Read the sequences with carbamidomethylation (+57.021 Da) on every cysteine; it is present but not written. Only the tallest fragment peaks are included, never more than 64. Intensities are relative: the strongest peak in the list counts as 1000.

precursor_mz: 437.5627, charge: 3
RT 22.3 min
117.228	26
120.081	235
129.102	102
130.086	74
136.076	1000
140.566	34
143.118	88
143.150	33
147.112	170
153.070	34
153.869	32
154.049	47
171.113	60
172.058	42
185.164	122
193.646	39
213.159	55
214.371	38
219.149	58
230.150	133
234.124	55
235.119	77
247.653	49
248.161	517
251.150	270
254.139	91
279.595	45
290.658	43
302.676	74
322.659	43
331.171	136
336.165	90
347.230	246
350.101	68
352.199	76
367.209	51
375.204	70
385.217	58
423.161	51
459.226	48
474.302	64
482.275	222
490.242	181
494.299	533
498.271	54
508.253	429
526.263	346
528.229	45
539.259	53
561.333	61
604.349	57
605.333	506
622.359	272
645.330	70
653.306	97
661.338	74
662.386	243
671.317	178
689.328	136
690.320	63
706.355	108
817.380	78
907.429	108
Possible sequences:
1. LHTSSYQFVTK 99%
PTMs: none; Elemental formula: C60H91N15O18; Share of listed intensity explained: 67%; Cleavages seen: 8 of 10; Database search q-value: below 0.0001; Taxon: Ferrimicrobium acidiphilum
Fragment ions:
120.081,imm(F)
129.102,y1-18
130.086,y1-17
136.076,imm(Y)
147.112,y1
230.150,y2-18
247.653,y4(2+)
248.161,y2
251.150,b2
302.676,y5-18(2+)
336.165,b6-18(2+)
347.230,y3
352.199,b3
375.204,internal-QFV
494.299,y4
498.271,a5
508.253,b5-18
526.263,b5
604.349,y5-18
605.333,y5-17
622.359,y5
671.317,b6-18
689.328,b6
817.380,b7

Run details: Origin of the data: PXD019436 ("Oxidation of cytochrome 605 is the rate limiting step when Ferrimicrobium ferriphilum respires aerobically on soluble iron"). Organism: Ferrimicrobium acidiphilum DSM 19497. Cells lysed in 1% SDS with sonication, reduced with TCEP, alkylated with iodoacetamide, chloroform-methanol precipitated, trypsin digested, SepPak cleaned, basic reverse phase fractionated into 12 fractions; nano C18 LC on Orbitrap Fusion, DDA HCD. Recorded for this sample: strain: DSM 19497; material: cells. Digest: trypsin. Mass spectrometer Orbitrap Fusion, fragmentation HCD.